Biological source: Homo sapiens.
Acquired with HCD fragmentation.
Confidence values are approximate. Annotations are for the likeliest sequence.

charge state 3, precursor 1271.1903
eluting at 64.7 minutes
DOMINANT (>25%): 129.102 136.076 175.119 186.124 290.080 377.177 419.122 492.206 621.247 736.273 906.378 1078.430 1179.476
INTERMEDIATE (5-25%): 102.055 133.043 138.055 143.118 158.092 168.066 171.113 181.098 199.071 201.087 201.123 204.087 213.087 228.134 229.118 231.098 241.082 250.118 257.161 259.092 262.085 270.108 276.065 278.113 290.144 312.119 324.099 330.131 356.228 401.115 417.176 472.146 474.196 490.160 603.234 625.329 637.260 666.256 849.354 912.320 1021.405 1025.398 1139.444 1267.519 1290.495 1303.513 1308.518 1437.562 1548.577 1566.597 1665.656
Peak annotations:
175.119 y1 +R
290.144 y2 +D
377.177 y3 +S
492.206 y4 +D
621.247 y5 +E
736.273 y6 +D
849.354 y7 +L
906.378 y8 +G
1021.405 y9 +D
1078.430 y10 +G
1179.476 y11 +T
1308.518 y12 +E
1437.562 y13 +E
1566.597 y14 +E
1665.656 y15 +V
171.113 b2 +VA
228.134 b3 +G
356.228 b4 +K
625.329 b7 +PGD
158.092 y1-17
474.196 y4-18
603.234 y5-18
1290.495 y12-18
1548.577 y14-18
143.118 a2
186.124 internal GK
201.087 internal EA
201.123 internal DL-28
213.087 internal ET-18
229.118 internal DL
231.098 internal ET
241.082 internal EE-18
250.118 internal NY-28
257.161 internal AGK
259.092 internal EE
262.085 internal C(cam)E-28
270.108 internal PGD
276.065 internal C(cam)D
278.113 internal NY
290.080 internal C(cam)E
312.119 internal EEA-18
324.099 internal YC(cam)
330.131 internal EEA
401.115 internal C(cam)EE-18
417.176 internal PGDF
419.122 internal C(cam)EE
490.160 internal C(cam)EEA
637.260 internal PGDFGY
102.055 immonium E
133.043 immonium C(cam)
136.076 immonium Y
Possible sequences:
- VAGKPGDFGYC(cam)DLNYC(cam)EEAVEEETGDGLDEDSDR [confident, 99%]
Modifications: carbamidomethylation on C11 and carbamidomethylation on C16
Calculated monoisotopic mass: 3810.5421 Da
Matched intensity: 83%
Residues the ladder does not order: V1-A2, P5-D7, F8-A19